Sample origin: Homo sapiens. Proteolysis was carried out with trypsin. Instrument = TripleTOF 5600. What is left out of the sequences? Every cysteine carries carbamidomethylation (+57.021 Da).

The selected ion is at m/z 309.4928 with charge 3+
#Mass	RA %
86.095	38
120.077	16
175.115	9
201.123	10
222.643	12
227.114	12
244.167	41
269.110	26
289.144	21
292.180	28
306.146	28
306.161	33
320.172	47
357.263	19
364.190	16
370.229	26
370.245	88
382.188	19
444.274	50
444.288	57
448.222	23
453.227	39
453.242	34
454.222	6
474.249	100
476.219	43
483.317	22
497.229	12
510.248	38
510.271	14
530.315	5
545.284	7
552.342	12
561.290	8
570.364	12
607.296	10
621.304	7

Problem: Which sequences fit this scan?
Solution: RYPGFMR
Match confidence: 99%
Could also be: none in contention

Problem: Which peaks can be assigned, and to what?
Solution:
- 175.115: y1
- 306.161: y2
- 453.227: y3
- 227.114: y3(2+)
- 510.248: y4
- 607.296: y5
- 320.172: b2
- 474.249: b4
- 621.304: b5
- 292.180: a2

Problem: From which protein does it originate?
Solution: Serrate RNA effector molecule homolog (SRRT, Q9BXP5), residues 443 to 449.

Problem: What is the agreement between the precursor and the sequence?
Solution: Error in ppm: -2.9 (calculated m/z 309.4937).

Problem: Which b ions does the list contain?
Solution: b2, b4 and b5.

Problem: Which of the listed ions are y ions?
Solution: y1, y2, y3, y4 and y5.